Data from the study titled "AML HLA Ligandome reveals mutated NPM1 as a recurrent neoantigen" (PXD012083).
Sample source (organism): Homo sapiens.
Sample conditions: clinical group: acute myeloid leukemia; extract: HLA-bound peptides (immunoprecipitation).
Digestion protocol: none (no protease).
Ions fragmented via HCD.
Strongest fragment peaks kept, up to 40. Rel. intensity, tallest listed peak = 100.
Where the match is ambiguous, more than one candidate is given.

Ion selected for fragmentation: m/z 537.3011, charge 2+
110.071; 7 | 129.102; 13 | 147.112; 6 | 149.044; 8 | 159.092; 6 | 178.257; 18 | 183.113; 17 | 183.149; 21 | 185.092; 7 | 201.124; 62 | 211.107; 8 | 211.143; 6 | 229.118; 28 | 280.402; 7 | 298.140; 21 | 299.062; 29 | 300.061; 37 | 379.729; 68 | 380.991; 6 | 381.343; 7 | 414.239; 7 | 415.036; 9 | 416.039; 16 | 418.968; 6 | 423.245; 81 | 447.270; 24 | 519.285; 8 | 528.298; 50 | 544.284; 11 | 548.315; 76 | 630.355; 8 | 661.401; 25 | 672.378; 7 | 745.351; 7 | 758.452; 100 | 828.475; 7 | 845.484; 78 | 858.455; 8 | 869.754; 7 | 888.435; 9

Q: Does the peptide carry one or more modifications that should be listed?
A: No modification to report.

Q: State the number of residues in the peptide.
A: It has 10 residues.

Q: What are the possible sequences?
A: EVSPITGRSK 99%

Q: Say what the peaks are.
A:
y_1-H2O	129.102
y_1	147.112
PI-CO internal	183.149
SP internal	185.092
a_2	201.124
b_2-H2O	211.107
PI internal	211.143
b_2	229.118
b_3-H2O	298.140
y_7(2+)	379.729
y_8-H2O(2+)	414.239
y_8(2+)	423.245
y_4	447.270
p-H2O(2+)	528.298
y_5	548.315
y_6	661.401
y_7	758.452
y_8	845.484

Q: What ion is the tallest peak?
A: For m/z 758.452, the assignment is y_7: the last 7 residues (PITGRSK), charge 1+.

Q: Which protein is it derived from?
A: Metalloendopeptidase OMA1, mitochondrial (OMA1, Q96E52), residues 215 to 224.

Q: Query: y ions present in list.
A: y1, y4, y5, y6, y7 and y8.

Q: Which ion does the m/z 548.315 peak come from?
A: The ion observed at m/z 548.315 is y_5. It represents the last 5 residues (TGRSK), charge 1+.